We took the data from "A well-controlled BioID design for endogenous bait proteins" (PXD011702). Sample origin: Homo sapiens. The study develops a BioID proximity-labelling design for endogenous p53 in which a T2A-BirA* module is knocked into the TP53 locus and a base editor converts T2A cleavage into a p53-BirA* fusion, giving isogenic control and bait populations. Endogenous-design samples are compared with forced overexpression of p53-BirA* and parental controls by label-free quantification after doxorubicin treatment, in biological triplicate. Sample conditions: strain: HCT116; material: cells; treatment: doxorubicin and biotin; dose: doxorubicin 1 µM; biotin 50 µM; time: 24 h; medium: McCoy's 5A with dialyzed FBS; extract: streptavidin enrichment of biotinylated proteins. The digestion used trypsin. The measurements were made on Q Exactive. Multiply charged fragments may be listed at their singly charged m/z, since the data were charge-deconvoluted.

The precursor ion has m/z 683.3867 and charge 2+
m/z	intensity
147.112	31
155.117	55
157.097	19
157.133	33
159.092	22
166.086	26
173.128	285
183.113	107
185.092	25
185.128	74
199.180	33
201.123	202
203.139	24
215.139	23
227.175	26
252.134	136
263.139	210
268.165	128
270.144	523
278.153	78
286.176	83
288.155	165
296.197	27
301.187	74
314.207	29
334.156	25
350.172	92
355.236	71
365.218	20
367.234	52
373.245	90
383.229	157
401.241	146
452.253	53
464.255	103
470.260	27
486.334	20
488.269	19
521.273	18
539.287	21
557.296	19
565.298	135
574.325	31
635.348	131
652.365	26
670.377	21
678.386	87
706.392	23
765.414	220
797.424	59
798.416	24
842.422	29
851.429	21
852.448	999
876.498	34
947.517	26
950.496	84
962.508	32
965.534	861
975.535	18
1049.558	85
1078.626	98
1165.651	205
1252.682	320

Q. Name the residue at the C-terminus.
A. Lysine [K].

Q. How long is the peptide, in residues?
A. Length: 13 residues.

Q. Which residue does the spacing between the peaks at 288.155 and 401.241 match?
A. A residue mass of 113.084, that of leucine or isoleucine (L/I), matches the observed gap of 113.086.

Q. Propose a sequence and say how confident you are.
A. ISSILSSLTSVMK
Probability correct: 0.99

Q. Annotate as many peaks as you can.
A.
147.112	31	y_1
155.117	55	?
157.097	19	?
157.133	33	?
159.092	22	?
166.086	26	?
173.128	285	a_2
183.113	107	b_2-H2O
185.092	25	?
185.128	74	?
199.180	33	int(IL-CO)
201.123	202	b_2
203.139	24	?
215.139	23	int(LT)
227.175	26	int(IL)
252.134	136	?
263.139	210	?
268.165	128	?
270.144	523	b_3-H2O
278.153	78	y_2
286.176	83	?
288.155	165	b_3
296.197	27	int(SIL-H2O)
301.187	74	?
314.207	29	int(SIL)
334.156	25	?
350.172	92	?
355.236	71	?
365.218	20	?
367.234	52	?
373.245	90	a_4
383.229	157	b_4-H2O
401.241	146	b_4
452.253	53	?
464.255	103	y_4
470.260	27	?
486.334	20	?
488.269	19	?
521.273	18	?
539.287	21	?
557.296	19	?
565.298	135	y_5
574.325	31	y_11-H2O++
635.348	131	?
652.365	26	?
670.377	21	b_7-H2O
678.386	87	y_6
706.392	23	?
765.414	220	y_7
797.424	59	?
798.416	24	?
842.422	29	?
851.429	21	?
852.448	999	y_8
876.498	34	?
947.517	26	y_9-H2O
950.496	84	?
962.508	32	?
965.534	861	y_9
975.535	18	?
1049.558	85	?
1078.626	98	y_10
1165.651	205	y_11
1252.682	320	y_12

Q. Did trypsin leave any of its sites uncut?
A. Missed cleavages: none.